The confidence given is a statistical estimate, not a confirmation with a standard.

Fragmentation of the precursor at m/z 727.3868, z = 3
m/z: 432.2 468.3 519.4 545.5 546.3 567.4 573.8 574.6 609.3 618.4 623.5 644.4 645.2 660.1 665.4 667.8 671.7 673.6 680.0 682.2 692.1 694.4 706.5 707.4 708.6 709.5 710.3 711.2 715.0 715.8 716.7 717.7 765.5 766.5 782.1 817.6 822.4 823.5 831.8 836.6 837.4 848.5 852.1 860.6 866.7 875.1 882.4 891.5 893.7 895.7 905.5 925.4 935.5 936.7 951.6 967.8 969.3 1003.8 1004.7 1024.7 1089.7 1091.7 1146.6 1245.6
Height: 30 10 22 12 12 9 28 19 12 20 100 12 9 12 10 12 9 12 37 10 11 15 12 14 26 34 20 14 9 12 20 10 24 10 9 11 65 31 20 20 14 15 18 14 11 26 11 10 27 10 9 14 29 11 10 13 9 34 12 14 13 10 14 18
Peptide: VPGGIGNAVAGPVGVIGM[Oxidation]VSDAAR, 90%
Modified residues: oxidation on M18 | Formula: C93H158N28O30S | Matched intensity: 53% | Bond coverage: 10 of 23 | Protein: Zinc metalloprotease (rasP, A0AB74R0M6) | Taxon: Clostridioides difficile | Measured neutral mass: 2179.139 Da | Order not fixed by the main ion series: V1-A10, P12-V13, G17-M18, D21-A23
Peak labels: b15++ (623.5), y8 (822.4), b16++ (680.0), b23++ (1003.8), y8 isotope (823.5), y4 (432.2), y9 or y20++ (935.5), b11 (893.7), b20++ (875.1), y15++ or b17++ (708.6), y7 or b9 (765.5), y5 (519.4), b19++ (831.8), b10 (836.6), y6 (618.4), b15 (1245.6), b14 (1146.6), b10 isotope (837.4), b13 (1089.7), y13++ (644.4), b13++ (545.5), y11 (1091.7), b18++ (782.1)

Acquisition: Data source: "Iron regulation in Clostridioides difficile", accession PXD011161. The specimen is from Clostridioides difficile 050-P50-2011. Recorded for this sample: material: cells (cytoplasmic proteome); genotype: wild type; treatment: low iron; dose: 0.2 µM iron; time: exponential growth phase; medium: Clostridium difficile minimal medium (CDMM). Digestion: trypsin. The fragmentation method was CID, and the measurements were made on LTQ Orbitrap Elite. Fragments were measured at unit resolution, so match them within 0.5 m/z.